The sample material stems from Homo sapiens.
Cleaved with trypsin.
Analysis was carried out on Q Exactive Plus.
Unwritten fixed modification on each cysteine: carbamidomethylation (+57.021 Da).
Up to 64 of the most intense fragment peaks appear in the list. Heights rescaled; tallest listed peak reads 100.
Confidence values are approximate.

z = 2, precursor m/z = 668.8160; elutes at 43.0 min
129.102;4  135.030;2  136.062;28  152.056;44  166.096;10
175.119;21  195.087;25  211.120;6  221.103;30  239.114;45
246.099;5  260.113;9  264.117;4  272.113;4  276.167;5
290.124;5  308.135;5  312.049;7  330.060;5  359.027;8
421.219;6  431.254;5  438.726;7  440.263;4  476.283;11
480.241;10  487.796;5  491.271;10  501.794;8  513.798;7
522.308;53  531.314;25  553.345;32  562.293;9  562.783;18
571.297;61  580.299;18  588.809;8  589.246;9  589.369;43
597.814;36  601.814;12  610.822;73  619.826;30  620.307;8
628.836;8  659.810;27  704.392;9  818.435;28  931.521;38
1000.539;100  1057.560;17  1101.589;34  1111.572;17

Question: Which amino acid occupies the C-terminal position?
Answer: Arginine (R).

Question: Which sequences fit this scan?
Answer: HTS(+79.97)LNDLSLTR
Confidence: 99%
Close rivals: none close

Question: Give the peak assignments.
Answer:
  175.119 y1
  211.120 a2
  221.103 b2-H2O
  239.114 b2
  276.167 y2
  308.135 b3-H3PO4
  421.219 b4-H3PO4
  476.283 y4
  589.369 y5
  619.826 p-H3PO4^2+
  659.810 p-H2O^2+
  704.392 y6
  818.435 y7
  931.521 y8
  1000.539 y9-H3PO4
  1101.589 y10-H3PO4

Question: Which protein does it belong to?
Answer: Janus kinase and microtubule-interacting protein 1 (JAKMIP1, Q96N16), residues 380 to 390.

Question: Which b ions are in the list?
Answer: b2.

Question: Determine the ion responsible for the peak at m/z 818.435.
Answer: mz=818.435; ion=y7; description=the last 7 residues (NDLSLTR), charge 1+

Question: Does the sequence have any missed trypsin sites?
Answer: No missed sites.